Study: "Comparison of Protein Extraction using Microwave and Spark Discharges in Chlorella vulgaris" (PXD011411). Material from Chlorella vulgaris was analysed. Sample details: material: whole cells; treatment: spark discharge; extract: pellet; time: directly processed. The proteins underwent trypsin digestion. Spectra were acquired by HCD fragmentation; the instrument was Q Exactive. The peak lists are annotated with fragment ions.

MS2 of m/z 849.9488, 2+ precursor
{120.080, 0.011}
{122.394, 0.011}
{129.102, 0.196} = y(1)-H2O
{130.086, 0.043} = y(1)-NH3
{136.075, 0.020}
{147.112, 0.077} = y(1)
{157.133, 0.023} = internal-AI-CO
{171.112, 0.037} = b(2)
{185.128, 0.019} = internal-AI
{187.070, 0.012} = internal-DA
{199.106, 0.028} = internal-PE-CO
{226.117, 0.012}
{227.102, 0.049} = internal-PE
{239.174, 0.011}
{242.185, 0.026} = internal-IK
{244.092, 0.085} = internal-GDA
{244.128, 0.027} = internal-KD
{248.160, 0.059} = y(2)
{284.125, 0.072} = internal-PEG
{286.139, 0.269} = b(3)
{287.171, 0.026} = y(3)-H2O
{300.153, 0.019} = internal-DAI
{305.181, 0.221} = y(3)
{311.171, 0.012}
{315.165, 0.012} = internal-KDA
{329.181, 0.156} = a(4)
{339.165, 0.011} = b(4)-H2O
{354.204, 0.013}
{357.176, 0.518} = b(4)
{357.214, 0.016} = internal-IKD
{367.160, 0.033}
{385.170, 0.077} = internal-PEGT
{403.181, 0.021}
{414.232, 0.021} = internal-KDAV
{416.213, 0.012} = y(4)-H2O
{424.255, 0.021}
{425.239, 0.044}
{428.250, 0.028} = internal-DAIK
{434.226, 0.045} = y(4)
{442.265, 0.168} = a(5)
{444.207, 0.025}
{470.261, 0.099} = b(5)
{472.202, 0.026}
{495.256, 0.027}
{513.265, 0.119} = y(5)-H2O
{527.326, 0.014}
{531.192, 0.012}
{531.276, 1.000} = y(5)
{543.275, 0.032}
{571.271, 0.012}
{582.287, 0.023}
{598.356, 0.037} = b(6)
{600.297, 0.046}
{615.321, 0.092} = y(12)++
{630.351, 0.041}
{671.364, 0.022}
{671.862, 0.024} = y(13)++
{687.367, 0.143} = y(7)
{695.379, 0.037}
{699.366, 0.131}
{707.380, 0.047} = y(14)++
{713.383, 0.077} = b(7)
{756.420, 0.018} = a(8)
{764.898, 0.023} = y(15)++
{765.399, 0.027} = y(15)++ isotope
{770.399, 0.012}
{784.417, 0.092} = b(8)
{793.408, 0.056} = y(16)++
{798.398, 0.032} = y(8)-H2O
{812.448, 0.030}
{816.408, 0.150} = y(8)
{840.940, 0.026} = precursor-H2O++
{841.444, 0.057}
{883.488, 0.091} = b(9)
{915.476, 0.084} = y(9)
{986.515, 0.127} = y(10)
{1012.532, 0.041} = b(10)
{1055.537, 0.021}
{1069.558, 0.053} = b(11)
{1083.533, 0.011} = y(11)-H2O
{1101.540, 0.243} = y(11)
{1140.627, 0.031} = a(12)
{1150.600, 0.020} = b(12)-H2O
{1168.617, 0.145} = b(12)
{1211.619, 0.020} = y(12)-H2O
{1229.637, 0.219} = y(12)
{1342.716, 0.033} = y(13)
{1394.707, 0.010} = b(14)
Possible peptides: {"IGDAIKDAVEGVPEGTK": 0.99}
Formula: C73H123N19O27
Precursor mass error: -0.3 ppm
Explained intensity: 88%
Bond coverage: 16 of 16
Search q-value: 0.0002
Source protein: Antifreeze protein (D9Q98_007846, A0A9D4THN4)
Species: Chlorella vulgaris
Precursor neutral mass: 1697.883 Da
Order not shown by the fragments: none